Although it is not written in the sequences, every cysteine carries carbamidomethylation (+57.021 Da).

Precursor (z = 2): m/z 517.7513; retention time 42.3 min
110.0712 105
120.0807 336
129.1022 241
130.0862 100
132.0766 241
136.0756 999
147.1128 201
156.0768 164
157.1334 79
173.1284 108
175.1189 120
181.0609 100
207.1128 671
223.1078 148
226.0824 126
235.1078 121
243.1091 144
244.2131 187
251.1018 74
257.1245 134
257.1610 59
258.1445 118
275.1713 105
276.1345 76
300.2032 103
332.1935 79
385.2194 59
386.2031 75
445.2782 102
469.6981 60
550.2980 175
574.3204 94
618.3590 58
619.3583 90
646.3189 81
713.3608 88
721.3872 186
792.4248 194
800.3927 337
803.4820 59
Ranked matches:
- AYSYFQQK - 0.99
Mods: none | Chemical formula: C49H67N11O14 | Calculated monoisotopic mass: 1033.4869 Da | Error: +1.1 ppm | Cleavages seen: 5 of 7 | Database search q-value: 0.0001 | Order not shown by the fragments: A1-Y2, F5-Q6
Explained peaks:
120.0807  imm. F
129.1022  y1-H2O
130.0862  y1-NH3
136.0756  imm. Y
147.1128  y1
207.1128  a2
223.1078  int(YS-CO)
235.1078  b2
251.1018  int(YS)
257.1245  int(QQ)
257.1610  y2-H2O
258.1445  y2-NH3
275.1713  y2
276.1345  int(FQ)
385.2194  y3-H2O
386.2031  y3-NH3
550.2980  y4
713.3608  y5
800.3927  y6
Likely co-fragmented peptide: NQAFELNAK (2+), giving b2 243.1091, y3 332.1935, y4 445.2782, y5 574.3204, y6 721.3872, y7 792.4248

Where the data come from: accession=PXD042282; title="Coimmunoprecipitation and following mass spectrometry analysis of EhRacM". The biological material was derived from Entamoeba histolytica HM-1:IMSS. Sample details: strain: HM-1:IMSS; material: trophozoites; genotype: HA-EhRacM overexpression; treatment: DSP crosslinking; medium: BIS medium; extract: anti-HA co-immunoprecipitation eluate. The proteins had been digested by trypsin. The spectra were recorded on Orbitrap Fusion Lumos.